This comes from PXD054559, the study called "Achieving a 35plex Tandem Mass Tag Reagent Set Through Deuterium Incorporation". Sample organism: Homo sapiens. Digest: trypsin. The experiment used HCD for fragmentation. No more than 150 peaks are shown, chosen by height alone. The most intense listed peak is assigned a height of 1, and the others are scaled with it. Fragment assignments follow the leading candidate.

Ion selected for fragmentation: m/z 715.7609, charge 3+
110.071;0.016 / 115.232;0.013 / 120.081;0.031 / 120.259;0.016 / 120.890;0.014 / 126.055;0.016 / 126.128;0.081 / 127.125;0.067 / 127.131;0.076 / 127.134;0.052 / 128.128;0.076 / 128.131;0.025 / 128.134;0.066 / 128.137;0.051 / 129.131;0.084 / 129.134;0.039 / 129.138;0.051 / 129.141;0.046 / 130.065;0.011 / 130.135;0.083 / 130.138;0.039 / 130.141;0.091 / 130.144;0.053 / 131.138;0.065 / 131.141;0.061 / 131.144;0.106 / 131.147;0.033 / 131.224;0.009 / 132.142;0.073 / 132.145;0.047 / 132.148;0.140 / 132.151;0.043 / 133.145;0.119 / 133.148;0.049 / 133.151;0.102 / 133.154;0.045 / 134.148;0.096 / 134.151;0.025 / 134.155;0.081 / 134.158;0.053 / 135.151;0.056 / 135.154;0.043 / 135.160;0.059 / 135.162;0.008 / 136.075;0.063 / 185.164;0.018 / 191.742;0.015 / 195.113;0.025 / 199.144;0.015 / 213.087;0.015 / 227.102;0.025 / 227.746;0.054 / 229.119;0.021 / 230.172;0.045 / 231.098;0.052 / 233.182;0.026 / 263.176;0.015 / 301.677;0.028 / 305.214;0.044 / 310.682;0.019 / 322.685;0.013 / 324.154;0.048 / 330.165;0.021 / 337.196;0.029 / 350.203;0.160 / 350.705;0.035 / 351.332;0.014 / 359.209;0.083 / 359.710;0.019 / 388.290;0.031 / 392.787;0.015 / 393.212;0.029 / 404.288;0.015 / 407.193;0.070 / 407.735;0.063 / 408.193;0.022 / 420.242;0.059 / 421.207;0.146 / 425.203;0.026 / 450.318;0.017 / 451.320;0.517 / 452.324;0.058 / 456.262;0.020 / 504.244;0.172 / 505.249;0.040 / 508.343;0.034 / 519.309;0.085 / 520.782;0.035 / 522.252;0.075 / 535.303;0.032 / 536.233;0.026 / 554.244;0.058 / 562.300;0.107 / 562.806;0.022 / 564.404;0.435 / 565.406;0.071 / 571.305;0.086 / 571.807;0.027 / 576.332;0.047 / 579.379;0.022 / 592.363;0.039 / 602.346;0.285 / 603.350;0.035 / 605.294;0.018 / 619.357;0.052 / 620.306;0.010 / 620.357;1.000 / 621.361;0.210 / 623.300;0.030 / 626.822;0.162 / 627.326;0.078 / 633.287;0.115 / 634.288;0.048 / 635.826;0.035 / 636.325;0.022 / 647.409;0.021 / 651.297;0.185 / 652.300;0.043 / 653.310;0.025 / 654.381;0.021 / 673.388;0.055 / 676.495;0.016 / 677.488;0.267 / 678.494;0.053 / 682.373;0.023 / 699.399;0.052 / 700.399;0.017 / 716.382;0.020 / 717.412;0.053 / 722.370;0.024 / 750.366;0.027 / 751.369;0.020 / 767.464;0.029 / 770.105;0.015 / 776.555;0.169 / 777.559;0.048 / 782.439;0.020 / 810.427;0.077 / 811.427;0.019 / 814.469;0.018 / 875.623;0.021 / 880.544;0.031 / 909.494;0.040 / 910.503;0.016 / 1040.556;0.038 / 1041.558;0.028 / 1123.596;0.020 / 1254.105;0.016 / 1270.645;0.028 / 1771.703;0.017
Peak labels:
* 451.320 = y1
* 564.404 = y2
* 677.488 = y3
* 776.555 = y4
* 875.623 = y5
* 420.242 = b1
* 519.309 = b2
* 620.357 = b3
* 717.412 = b4
* 814.469 = b5
* 1040.556 = b7
* 1270.645 = b9
* 602.346 = b3-H2O
* 699.399 = b4-H2O
* 1123.596 = b8-H2O
* 592.363 = a3
* 195.113 = int. PP
* 199.144 = int. VV
* 213.087 = int. ET-H2O
* 227.102 = int. PE
* 229.119 = int. EV
* 231.098 = int. ET
* 324.154 = int. PPE
* 330.165 = int. TEV
* 393.212 = int. TPPP
* 421.207 = int. PPPE
* 425.203 = int. PPET
* 522.252 = int. PPPET
* 554.244 = int. PPETE
* 651.297 = int. PPPETE
* 653.310 = int. PPETEV
* 305.214 = intact tag
* 126.128 = reporter
* 127.125 = reporter
* 127.131 = reporter
* 127.134 = reporter
* 128.128 = reporter
* 128.131 = reporter
* 128.134 = reporter
* 128.137 = reporter
* 129.131 = reporter
* 129.134 = reporter
* 129.138 = reporter
* 129.141 = reporter
* 130.135 = reporter
* 130.138 = reporter
* 130.141 = reporter
* 130.144 = reporter
* 131.138 = reporter
* 131.141 = reporter
* 131.144 = reporter
* 131.147 = reporter
* 132.142 = reporter
* 132.145 = reporter
* 132.148 = reporter
* 132.151 = reporter
* 133.145 = reporter
* 133.148 = reporter
* 133.151 = reporter
* 133.154 = reporter
* 134.148 = reporter
* 134.151 = reporter
* 134.155 = reporter
* 134.158 = reporter
* 135.151 = reporter
* 135.154 = reporter
* 135.160 = reporter
* 135.162 = reporter
* 452.324 = y1 13C
* 565.406 = y2 13C
* 603.350 = b3-H2O 13C
* 621.361 = b3 13C
* 652.300 = int. PPPETE 13C
* 678.494 = y3 13C
* 700.399 = b4-H2O 13C
* 777.559 = y4 13C
* 1041.558 = b7 13C
Proposed peptide: [+304.2071]-DVTPPPETEVVLIK[+304.2071] (confidence 99%)
Intensity explained: 71%
Backbone bonds with an ion: 11 of 13
Source protein: Microtubule-associated protein 4 (MAP4, P27816)
Species: Homo sapiens
Measured neutral mass: 2144.261 Da
Residues the ladder does not order: P6-E7, T8-E9